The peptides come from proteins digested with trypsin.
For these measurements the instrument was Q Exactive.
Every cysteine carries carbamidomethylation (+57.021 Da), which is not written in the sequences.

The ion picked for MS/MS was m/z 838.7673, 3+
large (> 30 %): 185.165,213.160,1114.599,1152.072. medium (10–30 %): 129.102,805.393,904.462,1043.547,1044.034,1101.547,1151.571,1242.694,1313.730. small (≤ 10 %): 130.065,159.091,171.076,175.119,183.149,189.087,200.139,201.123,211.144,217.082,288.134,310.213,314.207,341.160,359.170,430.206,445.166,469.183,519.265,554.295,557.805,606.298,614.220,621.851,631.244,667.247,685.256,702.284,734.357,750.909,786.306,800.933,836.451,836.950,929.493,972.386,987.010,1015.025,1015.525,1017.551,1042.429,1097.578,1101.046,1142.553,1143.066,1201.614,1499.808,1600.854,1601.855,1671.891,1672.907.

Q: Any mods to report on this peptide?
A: No, nothing to report.

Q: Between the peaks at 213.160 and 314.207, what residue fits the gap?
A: Gap of 101.047 observed, consistent with residue mass 101.048 for threonine (T).

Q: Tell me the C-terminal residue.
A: It is arginine (R).

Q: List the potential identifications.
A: LVTDGGNWATWAKPIVAQSSWAR
Probability correct: 99%

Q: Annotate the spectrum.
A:
ion	m/z
a_2	185.165
y_10	1114.599
y_21(2+) M+1	1152.072
b_2	213.160
y_21(2+)	1151.571
y_7	805.393
y_11	1242.694
y_12	1313.730
y_8	904.462
y_20(2+) M+1	1101.547
y_6	734.357
imm(W)	159.091
y_13	1499.808
int AK	200.139
y_14 M+1	1601.855
y_5	606.298
y_20(2+)	1101.046
y_14	1600.854
y_6-17(2+)	359.170
y_15(2+) M+1	836.950
y_11(2+)	621.851
y_16(2+)	929.493
y_18(2+) M+1	1015.525
int PI-28	183.149
y_15(2+)	836.451
y_14(2+)	800.933
y_21-17(2+)	1143.066
y_1	175.119
int PI	211.144
b_3	314.207
y_15 M+1	1672.907
y_9	1017.551
int TW	288.134
y_10(2+)	557.805
y_15	1671.891
int VT	201.123
int TD	217.082
y_4	519.265
int ATWA	430.206
y_18(2+)	1015.025
int PIV	310.213
int TD-28	189.087
y_10-17	1097.578